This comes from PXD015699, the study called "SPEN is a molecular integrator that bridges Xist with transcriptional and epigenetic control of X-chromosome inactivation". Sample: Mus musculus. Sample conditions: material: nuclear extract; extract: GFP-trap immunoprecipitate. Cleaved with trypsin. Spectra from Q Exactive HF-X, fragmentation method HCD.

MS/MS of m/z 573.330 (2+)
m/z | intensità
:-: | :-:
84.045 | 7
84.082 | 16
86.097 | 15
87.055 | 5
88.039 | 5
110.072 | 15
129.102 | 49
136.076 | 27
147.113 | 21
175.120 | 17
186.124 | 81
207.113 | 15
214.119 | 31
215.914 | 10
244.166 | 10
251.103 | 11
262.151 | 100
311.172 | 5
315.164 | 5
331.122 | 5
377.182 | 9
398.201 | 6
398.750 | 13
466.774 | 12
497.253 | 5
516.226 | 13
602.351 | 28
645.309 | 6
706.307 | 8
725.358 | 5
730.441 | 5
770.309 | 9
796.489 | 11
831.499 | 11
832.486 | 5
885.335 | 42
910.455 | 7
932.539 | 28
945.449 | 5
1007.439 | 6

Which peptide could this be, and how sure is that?
NVTTKPSVTAK (confidence 0.99)

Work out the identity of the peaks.
imm K-NH3 (84.082), a1 (87.055), y1-H2O (129.102), y1 (147.113), a2 (186.124), b2 (214.119), b3 (315.164), b4-H2O (398.201), y9²⁺ (466.774), y6 (602.351), y7 (730.441), y8 (831.499), y9 (932.539)

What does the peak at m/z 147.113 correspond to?
The ion observed at m/z 147.113 is y1. It represents the last residue (K), charge 1+.